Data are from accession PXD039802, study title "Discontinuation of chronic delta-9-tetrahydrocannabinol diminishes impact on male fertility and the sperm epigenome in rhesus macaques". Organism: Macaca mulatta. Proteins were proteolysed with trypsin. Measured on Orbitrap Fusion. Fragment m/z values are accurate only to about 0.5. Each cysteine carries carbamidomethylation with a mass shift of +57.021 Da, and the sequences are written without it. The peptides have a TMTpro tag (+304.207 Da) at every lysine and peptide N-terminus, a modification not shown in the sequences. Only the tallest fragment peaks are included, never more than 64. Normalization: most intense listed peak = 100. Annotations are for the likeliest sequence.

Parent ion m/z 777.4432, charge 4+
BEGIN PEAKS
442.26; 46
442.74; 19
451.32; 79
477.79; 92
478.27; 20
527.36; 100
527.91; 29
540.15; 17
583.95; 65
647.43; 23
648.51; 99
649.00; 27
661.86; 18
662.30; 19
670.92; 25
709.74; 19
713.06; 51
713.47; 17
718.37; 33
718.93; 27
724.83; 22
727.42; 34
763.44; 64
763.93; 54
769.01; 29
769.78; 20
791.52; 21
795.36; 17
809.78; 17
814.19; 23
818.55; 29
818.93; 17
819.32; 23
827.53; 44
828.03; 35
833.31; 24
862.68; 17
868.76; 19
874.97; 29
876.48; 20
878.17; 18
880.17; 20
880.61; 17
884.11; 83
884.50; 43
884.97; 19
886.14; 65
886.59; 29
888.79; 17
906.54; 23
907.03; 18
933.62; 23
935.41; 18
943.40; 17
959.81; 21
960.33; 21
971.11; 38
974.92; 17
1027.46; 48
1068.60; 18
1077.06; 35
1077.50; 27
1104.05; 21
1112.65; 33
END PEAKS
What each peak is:
451.32: y1
713.06: y7(2+)
884.11: y10(2+)
933.62: y11(2+)
648.51: b4
670.92: b10(2+)
727.42: b11(2+)
906.54: b14(2+)
971.11: b15(2+)
1027.46: b16(2+)
1077.06: b17(2+)
1112.65: b18(2+)
Rank 1: TQGGSQTNYVLQTEELVAKK, 0.99
Formula: C118[13C]21H231N29[15N]6O43
Precursor mass error: -1.8 ppm
Share of listed intensity explained: 28%
Stretches of unproven order: T1-G4, S5-Y9, Q12-T13